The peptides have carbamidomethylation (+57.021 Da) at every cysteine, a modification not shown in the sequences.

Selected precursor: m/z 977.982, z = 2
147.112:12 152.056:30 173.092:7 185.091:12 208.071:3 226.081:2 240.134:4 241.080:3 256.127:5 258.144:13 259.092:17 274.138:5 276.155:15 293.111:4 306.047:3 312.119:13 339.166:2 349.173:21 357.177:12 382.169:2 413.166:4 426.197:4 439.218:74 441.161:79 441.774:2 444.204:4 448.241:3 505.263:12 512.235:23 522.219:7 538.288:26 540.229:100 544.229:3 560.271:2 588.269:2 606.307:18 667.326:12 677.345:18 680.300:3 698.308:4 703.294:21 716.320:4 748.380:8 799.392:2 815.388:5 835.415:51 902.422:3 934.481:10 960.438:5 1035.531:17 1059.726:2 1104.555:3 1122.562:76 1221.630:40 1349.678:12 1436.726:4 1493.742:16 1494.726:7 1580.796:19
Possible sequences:
1) TATTSGSQVSTVSAATGVSDK (confidence 99%)
Chemical formula: C78H135N23O35; Matched intensity: 45%; Bonds covered: 17 of 20; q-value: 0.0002; Residues whose order the peaks leave open: T1-A2, S7-Q8, S19-D20
Fragment matches:
| m/z | ion |
|---|---|
| 147.11 | y1 |
| 349.17 | y3 |
| 448.24 | y4 |
| 505.26 | y5 |
| 606.31 | y6 |
| 677.35 | y7 |
| 748.38 | y8 |
| 835.42 | y9 |
| 934.48 | y10 |
| 1035.53 | y11 |
| 1122.56 | y12 |
| 1221.63 | y13 |
| 1436.73 | y15 |
| 1493.74 | y16 |
| 1580.80 | y17 |
| 173.09 | b2 |
| 274.14 | b3 |
| 1349.68 | b15 |
| 1104.56 | y12-H2O |
| 256.13 | b3-H2O |
| 357.18 | b4-H2O |
| 444.20 | b5-H2O |
| 588.27 | b7-H2O |
| 716.32 | b8-H2O |
| 815.39 | b9-H2O |
| 902.42 | b10-H2O |
| 240.13 | internal VSA-H2O |
| 258.14 | internal VSA |

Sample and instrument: The sample under study is from Caenorhabditis elegans. Recorded for this sample: material: whole worm lysate, RNA bait pulldown; time: gravid adult; medium: NGM plates with E. coli HB101. The protease used was trypsin. Data acquired on Q Exactive. Fragment peaks have been charge-reduced to 1+ wherever their charge could be determined.